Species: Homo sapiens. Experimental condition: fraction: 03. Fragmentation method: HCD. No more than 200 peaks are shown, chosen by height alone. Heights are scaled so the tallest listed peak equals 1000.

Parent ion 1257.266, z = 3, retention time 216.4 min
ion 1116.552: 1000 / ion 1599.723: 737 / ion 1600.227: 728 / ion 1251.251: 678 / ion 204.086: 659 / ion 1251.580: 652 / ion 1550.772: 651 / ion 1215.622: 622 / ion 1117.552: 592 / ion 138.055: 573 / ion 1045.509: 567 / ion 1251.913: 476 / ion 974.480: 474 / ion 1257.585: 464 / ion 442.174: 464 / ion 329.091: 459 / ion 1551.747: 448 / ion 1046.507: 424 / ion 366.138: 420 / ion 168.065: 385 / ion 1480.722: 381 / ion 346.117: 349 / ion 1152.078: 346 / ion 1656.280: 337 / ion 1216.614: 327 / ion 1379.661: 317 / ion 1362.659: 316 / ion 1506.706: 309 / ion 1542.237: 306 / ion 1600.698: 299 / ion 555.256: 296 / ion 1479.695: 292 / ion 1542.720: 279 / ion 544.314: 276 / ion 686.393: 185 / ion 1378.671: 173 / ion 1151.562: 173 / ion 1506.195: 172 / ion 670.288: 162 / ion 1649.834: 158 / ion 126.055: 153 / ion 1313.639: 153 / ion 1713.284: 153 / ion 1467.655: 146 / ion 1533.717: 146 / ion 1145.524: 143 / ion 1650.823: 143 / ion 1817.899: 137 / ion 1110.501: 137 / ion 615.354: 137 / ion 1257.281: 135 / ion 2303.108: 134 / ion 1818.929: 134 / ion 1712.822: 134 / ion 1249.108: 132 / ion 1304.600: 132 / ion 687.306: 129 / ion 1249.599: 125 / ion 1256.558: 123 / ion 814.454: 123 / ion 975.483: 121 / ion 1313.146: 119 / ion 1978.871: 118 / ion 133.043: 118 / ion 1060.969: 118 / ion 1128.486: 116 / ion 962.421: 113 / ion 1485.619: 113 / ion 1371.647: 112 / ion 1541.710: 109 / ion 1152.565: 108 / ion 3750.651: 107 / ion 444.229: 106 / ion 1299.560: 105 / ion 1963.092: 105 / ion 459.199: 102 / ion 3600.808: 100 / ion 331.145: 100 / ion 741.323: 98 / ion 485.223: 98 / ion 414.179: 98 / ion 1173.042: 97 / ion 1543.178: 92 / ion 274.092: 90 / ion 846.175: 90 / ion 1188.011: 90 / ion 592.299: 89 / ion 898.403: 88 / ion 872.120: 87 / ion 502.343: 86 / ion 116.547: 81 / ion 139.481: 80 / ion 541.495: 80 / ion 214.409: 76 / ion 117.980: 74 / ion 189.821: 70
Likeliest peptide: QGC(+57.02)LLDAC(+57.02)QVQ(+0.98)GHPGGLC(+57.02)PAVATYVAAC(+57.02)QAAGAQLR, probability 95%
Modifications: carbamidomethylation on C3, carbamidomethylation on C8, deamidation on Q11, carbamidomethylation on C18 and carbamidomethylation on C28 | Chemical formula: C157H253N49O51S4 | Bonds covered: 19 of 35 | Order not fixed by the main ion series: Q1-C3, A7-Q9, Q11-H13, P14-C18, P19-A20, A22-T23, G32-R36
Assignments: y5 544.314; y6 615.354; y7 686.393; y8 814.454; y9 974.480; y10 1045.509; y11 1116.552; y12 1215.622; y13 1378.671; y15 1550.772; y16 1649.834; y18 1817.899; y23^2 1151.562; y26^2 1313.146; y27^2 1362.659; y30^2 1542.237; y31^2 1599.723; y32^2 1656.280; y33^2 1712.822; b3 346.117; b4 459.199; b6 687.306; b10 1145.524; b20^2 1060.969; b21^2 1110.501; b29^2 1542.720; y15-NH3 1533.717; y26-NH3^2 1304.600; b3-NH3 329.091; b4-NH3 442.174; b5-NH3 555.256; b6-NH3 670.288; b7-NH3 741.323; b10-NH3 1128.486; b23-NH3^2 1188.011; p-H2O^3 1251.251; int GC(+57.02)LL 444.229; imm C(cam) 133.043; y9 13C 975.483; y10 13C 1046.507; y11 13C 1117.552; p-H2O^3 13C 1251.580; p-H2O^3 13C2 1251.913; y26^2 13C 1313.639; y31^2 13C 1600.227; y16 13C 1650.823